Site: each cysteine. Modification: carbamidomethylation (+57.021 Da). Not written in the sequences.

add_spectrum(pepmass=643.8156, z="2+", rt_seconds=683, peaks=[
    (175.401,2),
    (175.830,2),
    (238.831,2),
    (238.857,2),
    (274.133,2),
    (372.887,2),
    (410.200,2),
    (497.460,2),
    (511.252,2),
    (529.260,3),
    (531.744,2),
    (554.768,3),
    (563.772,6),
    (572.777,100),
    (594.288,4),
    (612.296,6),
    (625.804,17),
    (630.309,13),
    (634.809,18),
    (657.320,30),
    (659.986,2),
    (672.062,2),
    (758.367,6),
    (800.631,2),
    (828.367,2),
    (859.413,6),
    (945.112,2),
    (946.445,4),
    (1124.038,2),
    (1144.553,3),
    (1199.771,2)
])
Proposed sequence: AAPTSTTPPSNDK (0.90)
Modifications: none
Chemical formula: C53H87N15O22
Calculated monoisotopic mass: 1285.6150 Da
Precursor mass error: +1.3 ppm
Backbone bonds with an ion: 5 of 12
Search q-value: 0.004
Residues whose order the peaks leave open: P3-T4, P8-K13
What each peak is: [(410.200, "b5-H2O"), (511.252, "b6-H2O"), (529.260, "b6"), (563.772, "y11-H2O²⁺"), (572.777, "y11²⁺"), (612.296, "b7-H2O"), (630.309, "b7"), (634.809, "p-H2O²⁺"), (657.320, "y6"), (758.367, "y7"), (859.413, "y8"), (946.445, "y9"), (1144.553, "y11")]

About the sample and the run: Source organism: Staphylococcus aureus. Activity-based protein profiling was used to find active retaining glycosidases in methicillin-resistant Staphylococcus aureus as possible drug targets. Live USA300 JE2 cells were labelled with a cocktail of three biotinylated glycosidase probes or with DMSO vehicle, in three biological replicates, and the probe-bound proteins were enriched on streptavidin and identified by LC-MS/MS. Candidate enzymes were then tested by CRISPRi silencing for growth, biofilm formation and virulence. Recorded for this sample: strain: USA300 JE2; material: cells; medium: tryptic soy agar with 100 mM MgCl2; time: 24 h growth; extract: streptavidin enrichment of probe-labelled proteins. Protein digestion was performed with trypsin. Fragmentation was carried out by CID, with LTQ Orbitrap as the instrument.